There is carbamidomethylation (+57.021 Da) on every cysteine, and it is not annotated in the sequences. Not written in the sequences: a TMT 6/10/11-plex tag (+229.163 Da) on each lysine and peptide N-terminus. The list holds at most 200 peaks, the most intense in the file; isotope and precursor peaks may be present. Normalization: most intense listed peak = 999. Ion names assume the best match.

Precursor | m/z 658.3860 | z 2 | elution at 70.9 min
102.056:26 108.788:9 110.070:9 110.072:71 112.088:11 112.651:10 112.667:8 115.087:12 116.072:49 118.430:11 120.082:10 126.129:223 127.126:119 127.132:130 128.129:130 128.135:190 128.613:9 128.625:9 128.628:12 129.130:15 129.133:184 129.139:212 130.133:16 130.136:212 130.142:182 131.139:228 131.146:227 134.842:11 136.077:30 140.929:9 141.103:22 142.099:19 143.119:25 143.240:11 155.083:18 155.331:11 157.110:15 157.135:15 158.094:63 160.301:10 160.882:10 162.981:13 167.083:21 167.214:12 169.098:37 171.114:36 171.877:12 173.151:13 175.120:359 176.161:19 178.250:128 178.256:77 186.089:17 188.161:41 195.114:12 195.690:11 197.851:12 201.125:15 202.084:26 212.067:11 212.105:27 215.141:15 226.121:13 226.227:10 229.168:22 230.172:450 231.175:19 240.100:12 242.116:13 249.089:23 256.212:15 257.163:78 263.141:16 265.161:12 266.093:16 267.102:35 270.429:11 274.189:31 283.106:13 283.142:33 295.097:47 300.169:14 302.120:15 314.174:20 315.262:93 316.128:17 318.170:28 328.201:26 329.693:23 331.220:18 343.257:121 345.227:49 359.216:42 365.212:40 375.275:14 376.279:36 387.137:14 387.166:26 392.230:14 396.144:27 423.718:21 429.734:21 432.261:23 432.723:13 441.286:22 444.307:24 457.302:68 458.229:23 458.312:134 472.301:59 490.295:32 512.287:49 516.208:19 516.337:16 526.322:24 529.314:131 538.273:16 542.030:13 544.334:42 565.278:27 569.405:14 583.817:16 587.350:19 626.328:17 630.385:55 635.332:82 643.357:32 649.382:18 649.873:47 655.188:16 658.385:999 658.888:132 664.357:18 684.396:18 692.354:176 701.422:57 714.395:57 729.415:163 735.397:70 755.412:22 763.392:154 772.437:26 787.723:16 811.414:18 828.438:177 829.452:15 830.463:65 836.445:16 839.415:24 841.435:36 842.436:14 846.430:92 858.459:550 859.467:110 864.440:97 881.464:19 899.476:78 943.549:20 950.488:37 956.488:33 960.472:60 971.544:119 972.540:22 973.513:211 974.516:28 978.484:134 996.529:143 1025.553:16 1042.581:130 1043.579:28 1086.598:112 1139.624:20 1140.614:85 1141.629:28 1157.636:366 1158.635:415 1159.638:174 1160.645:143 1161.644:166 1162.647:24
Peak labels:
- precursor++, 658.385
- b6+, 858.459
- cleaved tag, 230.172
- y1+, 175.120
- reporter ion, 131.139
- reporter ion, 131.146
- reporter ion, 126.129
- reporter ion, 129.139
- reporter ion, 130.136
- y9+, 973.513
- reporter ion, 128.135
- reporter ion, 129.133
- reporter ion, 130.142
- b5+, 729.415
- y4+, 458.312
- precursor++ M+1, 658.888
- reporter ion, 128.129
- b8+, 1042.581
- reporter ion, 127.132
- b1+, 343.257
- b7+, 971.544
- reporter ion, 127.126
- b6+ M+1, 859.467
- a1+, 315.262
- y2-NH3+, 257.163
- b2+, 457.302
- a6+, 830.463
- y1-NH3+, 158.094
- a5+, 701.422
- y3+, 345.227
- precursor-NH3++, 649.873
- b3+, 544.334
- b6-NH3+, 841.435
- y9-NH3+, 956.488
- y2+, 274.189
- b8+ M+1, 1043.579
- y9+ M+1, 974.516
- y3-NH3+, 328.201
- immonium E, 102.056
- y7+, 772.437
- NSNA internal, 387.166
- b3-H2O+, 526.322
- y7-NH3+, 755.412
- b7+ M+1, 972.540
- y4-NH3+, 441.286
- a7+, 943.549
- AEI internal, 314.174
- cleaved tag M+1, 231.175
- y5+, 587.350
- precursor-H2O++, 649.382
- NSN internal, 316.128
- a3+, 516.337
- b8-NH3+, 1025.553
- reporter ion, 130.133
- reporter ion, 129.130
- y1-H2O+, 157.110
- b6-NH3+ M+1, 842.436
- immonium R-NH3, 112.088
Call: LNSNAEIAVR
Certainty: 99%
Other possibilities: none
PTMs: only the fixed ones; Molecular formula: C53[13C]4H99N16[15N]O18; Theoretical neutral mass: 1314.7459 Da; Precursor error: +8.8 ppm; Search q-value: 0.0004; Source protein: 4Fe-4S ferredoxin iron-sulfur binding domain protein (Dhaf_1983, B8FRA8); Protein's organism: Desulfitobacterium hafniense; Neutral mass: 1314.757 Da; Order not fixed by the main ion series: N4-A5

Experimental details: The sample is from Desulfitobacterium hafniense DCB-2. Sample details: strain: DCB-2; material: cells; extract: OFF-Gel peptide fraction; fraction: 04. Proteolysis was carried out with trypsin. Instrument and fragmentation method: Orbitrap Fusion Lumos, HCD.